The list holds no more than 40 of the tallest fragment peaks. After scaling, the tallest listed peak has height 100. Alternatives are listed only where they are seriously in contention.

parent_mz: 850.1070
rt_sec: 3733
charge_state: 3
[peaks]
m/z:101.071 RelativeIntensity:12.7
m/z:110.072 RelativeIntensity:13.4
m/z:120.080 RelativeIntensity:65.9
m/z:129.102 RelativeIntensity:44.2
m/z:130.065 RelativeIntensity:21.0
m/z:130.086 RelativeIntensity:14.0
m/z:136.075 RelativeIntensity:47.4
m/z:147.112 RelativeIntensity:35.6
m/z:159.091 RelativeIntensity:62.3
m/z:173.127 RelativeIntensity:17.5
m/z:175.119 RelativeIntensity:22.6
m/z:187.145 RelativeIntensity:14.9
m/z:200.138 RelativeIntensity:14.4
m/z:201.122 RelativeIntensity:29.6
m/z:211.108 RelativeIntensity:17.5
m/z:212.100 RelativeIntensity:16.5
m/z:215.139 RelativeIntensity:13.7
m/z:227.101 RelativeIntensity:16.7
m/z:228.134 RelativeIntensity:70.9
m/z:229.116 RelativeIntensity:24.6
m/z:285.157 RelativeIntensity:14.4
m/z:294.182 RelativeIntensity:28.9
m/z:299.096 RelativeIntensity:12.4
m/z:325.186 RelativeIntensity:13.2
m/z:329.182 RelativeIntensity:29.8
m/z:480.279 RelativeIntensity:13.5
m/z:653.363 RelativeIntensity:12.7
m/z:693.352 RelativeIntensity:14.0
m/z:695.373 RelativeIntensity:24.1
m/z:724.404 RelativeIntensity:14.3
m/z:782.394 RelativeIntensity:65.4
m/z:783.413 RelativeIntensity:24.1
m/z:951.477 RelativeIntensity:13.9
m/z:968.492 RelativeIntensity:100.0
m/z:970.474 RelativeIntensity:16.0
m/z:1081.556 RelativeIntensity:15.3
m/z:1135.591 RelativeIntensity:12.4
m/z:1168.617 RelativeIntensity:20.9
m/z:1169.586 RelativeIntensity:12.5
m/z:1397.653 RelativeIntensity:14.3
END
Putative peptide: VQTPNLANLSLNDSIWSTNSVFK
Confidence in the match: weak, 50%
Next best: VQTPNLANLSINDSIWSTNSVFK (weak, 50%)
I/L variants: identical fragment masses.
Measured neutral mass: 2547.299 Da
Peak assignments for the leading candidate:
imm Q 101.071
imm F 120.080
y1-18 129.102
y1-17 130.086
y1 147.112
imm W 159.091
int(LS-28) 173.127
a2 200.138
int(LS) 201.122
b2-17 211.108
b2 228.134
y2 294.182
int(PNL) 325.186
b3 329.182
y4 480.279
b6 653.363
y6 695.373
b7 724.404
y7 782.394
y8 968.492
y9 1081.556
y10 1168.617
y12 1397.653

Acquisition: Sample species: Arabidopsis thaliana. Sample details: strain: Col-0; material: seedling nuclei; time: 15-day-old seedlings; medium: MS medium with 1% sucrose; extract: nuclear protein extract. Protease used: trypsin. The instrument was Q Exactive Plus.